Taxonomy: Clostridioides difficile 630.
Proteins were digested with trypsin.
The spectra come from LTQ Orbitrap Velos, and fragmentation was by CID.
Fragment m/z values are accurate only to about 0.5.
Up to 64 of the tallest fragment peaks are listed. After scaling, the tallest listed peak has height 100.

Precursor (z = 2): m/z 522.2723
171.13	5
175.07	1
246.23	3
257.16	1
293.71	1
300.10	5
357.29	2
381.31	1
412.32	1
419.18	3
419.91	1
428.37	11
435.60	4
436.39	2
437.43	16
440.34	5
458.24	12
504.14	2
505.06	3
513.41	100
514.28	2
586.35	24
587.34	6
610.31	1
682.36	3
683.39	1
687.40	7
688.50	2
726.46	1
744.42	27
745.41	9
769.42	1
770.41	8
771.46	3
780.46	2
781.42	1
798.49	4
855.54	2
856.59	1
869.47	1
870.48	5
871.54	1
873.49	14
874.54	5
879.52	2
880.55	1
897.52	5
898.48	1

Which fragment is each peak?
- y2, 246.23
- y5, 586.35
- y6, 687.40
- y7, 744.42
- y8, 873.49
- y8^2, 437.43
- b2, 171.13
- b3, 300.10
- b5, 458.24
- b8, 798.49
- b9, 897.52
- y8-H2O, 855.54
- y8-H2O^2, 428.37
- b5-H2O, 440.34
- b8-H2O, 780.46
- a8, 770.41
- parent-H2O^2, 513.41
- y5 13C, 587.34
- y6 13C, 688.50
- y7 13C, 745.41
- y8-H2O 13C, 856.59
- y8 13C, 874.54
- b9 13C, 898.48

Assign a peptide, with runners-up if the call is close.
{"GLEGTPNEVK": "very strong"}